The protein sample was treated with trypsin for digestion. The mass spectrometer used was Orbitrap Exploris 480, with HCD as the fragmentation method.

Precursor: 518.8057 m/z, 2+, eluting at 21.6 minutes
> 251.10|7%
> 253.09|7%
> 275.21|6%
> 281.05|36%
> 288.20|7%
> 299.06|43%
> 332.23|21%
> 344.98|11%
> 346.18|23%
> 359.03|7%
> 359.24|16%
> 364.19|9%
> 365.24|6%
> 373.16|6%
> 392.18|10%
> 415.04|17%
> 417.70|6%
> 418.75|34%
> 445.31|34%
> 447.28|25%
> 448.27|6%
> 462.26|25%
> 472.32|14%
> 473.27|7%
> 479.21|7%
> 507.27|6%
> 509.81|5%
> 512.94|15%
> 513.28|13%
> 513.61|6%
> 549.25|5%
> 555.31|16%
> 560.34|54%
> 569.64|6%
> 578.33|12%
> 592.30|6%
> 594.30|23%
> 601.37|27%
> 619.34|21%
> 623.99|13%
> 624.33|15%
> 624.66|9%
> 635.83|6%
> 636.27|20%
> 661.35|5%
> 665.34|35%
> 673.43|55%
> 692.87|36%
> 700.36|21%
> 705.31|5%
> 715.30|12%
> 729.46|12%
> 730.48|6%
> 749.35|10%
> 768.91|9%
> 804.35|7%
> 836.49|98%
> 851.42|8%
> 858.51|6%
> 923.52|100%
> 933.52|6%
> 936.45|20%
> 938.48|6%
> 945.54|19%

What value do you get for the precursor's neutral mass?
1035.597 Da, which is the difference m/z − 1.00728 multiplied by 2.

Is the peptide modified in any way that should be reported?
Modifications to report: none.

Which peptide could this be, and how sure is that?
* LSYIDIGKK (99%)

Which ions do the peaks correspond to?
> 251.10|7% SY internal
> 253.09|7% ?
> 275.21|6% y2
> 281.05|36% ?
> 288.20|7% ?
> 299.06|43% ?
> 332.23|21% y3
> 344.98|11% ?
> 346.18|23% b3-H2O
> 359.03|7% ?
> 359.24|16% ?
> 364.19|9% b3
> 365.24|6% ?
> 373.16|6% ?
> 392.18|10% YID internal
> 415.04|17% ?
> 417.70|6% ?
> 418.75|34% y7^2
> 445.31|34% y4
> 447.28|25% ?
> 448.27|6% ?
> 462.26|25% y8^2
> 472.32|14% ?
> 473.27|7% ?
> 479.21|7% SYID internal
> 507.27|6% ?
> 509.81|5% precursor-H2O^2
> 512.94|15% ?
> 513.28|13% ?
> 513.61|6% ?
> 549.25|5% ?
> 555.31|16% ?
> 560.34|54% y5
> 569.64|6% ?
> 578.33|12% ?
> 592.30|6% b5
> 594.30|23% ?
> 601.37|27% ?
> 619.34|21% ?
> 623.99|13% ?
> 624.33|15% ?
> 624.66|9% ?
> 635.83|6% ?
> 636.27|20% ?
> 661.35|5% ?
> 665.34|35% ?
> 673.43|55% y6
> 692.87|36% ?
> 700.36|21% ?
> 705.31|5% ?
> 715.30|12% ?
> 729.46|12% ?
> 730.48|6% ?
> 749.35|10% ?
> 768.91|9% ?
> 804.35|7% ?
> 836.49|98% y7
> 851.42|8% ?
> 858.51|6% ?
> 923.52|100% y8
> 933.52|6% ?
> 936.45|20% ?
> 938.48|6% ?
> 945.54|19% ?

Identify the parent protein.
Aldehyde dehydrogenase family protein (MXAN_5040, Q1D2C8), residues 353 to 361.

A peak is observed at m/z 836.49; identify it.
The identity of the m/z 836.49 peak is y7: the last 7 residues (YIDIGKK), charge 1+.

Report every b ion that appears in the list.
b3 and b5.

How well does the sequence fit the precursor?
+0.4 ppm, based on a calculated m/z of 518.8055.